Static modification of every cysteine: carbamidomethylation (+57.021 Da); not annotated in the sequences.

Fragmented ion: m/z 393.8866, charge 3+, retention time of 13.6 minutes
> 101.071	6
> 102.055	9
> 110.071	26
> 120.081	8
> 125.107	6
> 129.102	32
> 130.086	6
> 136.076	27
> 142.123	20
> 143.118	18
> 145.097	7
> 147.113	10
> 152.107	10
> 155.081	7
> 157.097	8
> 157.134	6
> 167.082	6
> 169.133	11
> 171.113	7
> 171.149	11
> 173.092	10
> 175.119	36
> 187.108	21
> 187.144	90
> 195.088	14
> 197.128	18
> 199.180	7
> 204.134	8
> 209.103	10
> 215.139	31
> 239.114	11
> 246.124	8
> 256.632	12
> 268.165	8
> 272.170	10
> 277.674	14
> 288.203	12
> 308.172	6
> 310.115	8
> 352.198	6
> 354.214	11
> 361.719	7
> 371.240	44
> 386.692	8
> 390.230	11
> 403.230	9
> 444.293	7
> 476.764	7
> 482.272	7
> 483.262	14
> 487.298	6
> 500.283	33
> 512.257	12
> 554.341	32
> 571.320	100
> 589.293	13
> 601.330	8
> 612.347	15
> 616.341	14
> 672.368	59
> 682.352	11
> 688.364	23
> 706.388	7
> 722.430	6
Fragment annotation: 175.119 is y1 | 272.170 is y2 | 554.341 is y5 | 277.674 is y5^2+ | 722.430 is y7 | 361.719 is y7^2+ | 390.230 is y8^2+ | 483.262 is y10^2+ | 215.139 is b2 | 197.128 is b2-H2O | 187.144 is a2 | 354.214 is int APGK
Sequence: TLDAGPAPGKPR (0.99)
Chemical formula: C51H86N16O16; Monoisotopic mass: 1178.6408 Da; Precursor mass error: -2.4 ppm; Intensity explained: 27%; Cleavages seen: 6 of 11; Precursor neutral mass: 1178.638 Da; Residues the ladder does not order: T1-L2, D3-A4, P6-A7, P8-K10

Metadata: Digestion was done with trypsin. Mass spectrometer: Orbitrap Exploris 480. Fragmentation method: HCD.